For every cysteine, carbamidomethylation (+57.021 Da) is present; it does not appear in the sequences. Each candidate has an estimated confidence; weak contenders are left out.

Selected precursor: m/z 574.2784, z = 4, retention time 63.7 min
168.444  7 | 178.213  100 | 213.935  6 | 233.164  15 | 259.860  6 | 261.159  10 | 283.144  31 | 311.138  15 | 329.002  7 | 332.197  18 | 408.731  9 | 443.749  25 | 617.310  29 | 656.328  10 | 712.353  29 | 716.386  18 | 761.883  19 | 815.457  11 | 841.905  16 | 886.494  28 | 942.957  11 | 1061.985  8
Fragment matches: {"y(11)++": 712.353, "y(12)++ +V": 761.883, "y(13)++ +C": 841.905, "y(15)++ +TT": 942.957, "b(2)+ +FY": 311.138, "a(2)+": 283.144}
Hits:
1. FYVTTCVGK(+114.04)SFHTYDVQK (80%)
2. FYVTTCVGKSFHTYDVQK(+114.04) (10%)
From protein: WD repeat-containing protein 36 (WDR36, Q8NI36) | Location: 40-57 | Species: Homo sapiens

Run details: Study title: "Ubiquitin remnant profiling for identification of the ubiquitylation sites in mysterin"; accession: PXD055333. Sampled organism(s): Homo sapiens. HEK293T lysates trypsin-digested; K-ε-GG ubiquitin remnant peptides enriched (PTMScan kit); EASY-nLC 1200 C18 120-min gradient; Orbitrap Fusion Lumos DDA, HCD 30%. The sample was digested using trypsin. The instrument in this experiment was Orbitrap Fusion Lumos; ions were fragmented by HCD.